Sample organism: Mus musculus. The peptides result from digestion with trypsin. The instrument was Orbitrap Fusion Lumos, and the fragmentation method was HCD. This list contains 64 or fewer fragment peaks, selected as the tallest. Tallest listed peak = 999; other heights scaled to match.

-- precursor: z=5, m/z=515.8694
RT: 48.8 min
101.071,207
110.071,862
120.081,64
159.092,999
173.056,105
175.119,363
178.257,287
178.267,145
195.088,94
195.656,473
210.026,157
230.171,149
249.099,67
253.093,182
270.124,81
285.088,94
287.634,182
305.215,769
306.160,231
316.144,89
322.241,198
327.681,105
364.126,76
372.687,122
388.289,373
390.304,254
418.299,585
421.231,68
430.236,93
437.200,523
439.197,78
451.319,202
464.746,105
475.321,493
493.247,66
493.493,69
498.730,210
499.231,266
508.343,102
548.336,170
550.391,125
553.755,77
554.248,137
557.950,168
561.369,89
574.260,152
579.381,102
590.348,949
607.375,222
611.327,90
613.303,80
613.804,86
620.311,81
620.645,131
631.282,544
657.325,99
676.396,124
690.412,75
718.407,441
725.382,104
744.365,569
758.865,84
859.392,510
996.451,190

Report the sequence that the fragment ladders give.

The precursor, m/z 515.8694 with charge state 5+, has neutral mass 2574.311 Da.

y ladder, starting at 19.018 for water plus a proton, read from the C-terminus:
y1 175.119: +156.101 = R
y2 306.160: +131.041 = M
y3 437.200: +131.040 = M
y4 574.260: +137.060 = H
y5 631.282: +57.022 = G
y6 744.365: +113.083 = L/I
y7 859.392: +115.027 = D
y8 996.451: +137.059 = H
Last y -> MH+ (whole peptide): 1578.87 = an unread stretch

Reading from the N-terminal end, the b series starts at a proton (1.007):
b1 418.299: +417.292 = L/I with the terminal +304.21
b2 475.321: +57.022 = G
b3 590.348: +115.027 = D
b4 718.407: +128.059 = Q

From b 718.407, y 996.451 and the neutral mass: 861.47 = an unread stretch

From these steps alone: [TMTpro]-LGDQ(861.47 Da)HDLGHMMR. Leu and Ile weigh the same, so both are written L.

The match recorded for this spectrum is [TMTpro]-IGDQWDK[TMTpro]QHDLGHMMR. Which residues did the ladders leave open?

861.47 Da is WDK[TMTpro]Q, whose residues add up to 861.467.
Total: 2574.308 Da calculated, 2574.311 Da from the precursor.

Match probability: 0.99
Matched peaks: 175.119 -> y1, 306.160 -> y2, 437.200 -> y3, 574.260 -> y4, 287.634 -> y4(2+), 631.282 -> y5, 316.144 -> y5(2+), 744.365 -> y6, 372.687 -> y6(2+), 859.392 -> y7, 996.451 -> y8, 498.730 -> y8(2+), 557.950 -> y11(3+), 418.299 -> b1, 475.321 -> b2, 590.348 -> b3, 718.407 -> b4, 611.327 -> b10(3+), 553.755 -> y9-18(2+), 554.248 -> y9-17(2+), 390.304 -> a1, 690.412 -> a4, 173.056 -> internal GD, 195.088 -> internal GH, 253.093 -> internal HD, 548.336 -> internal DK[TMTpro], 561.369 -> internal K[TMTpro]Q, 676.396 -> internal DK[TMTpro]Q, 101.071 -> imm(Q), 110.071 -> imm(H), 159.092 -> imm(W), 305.215 -> whole tag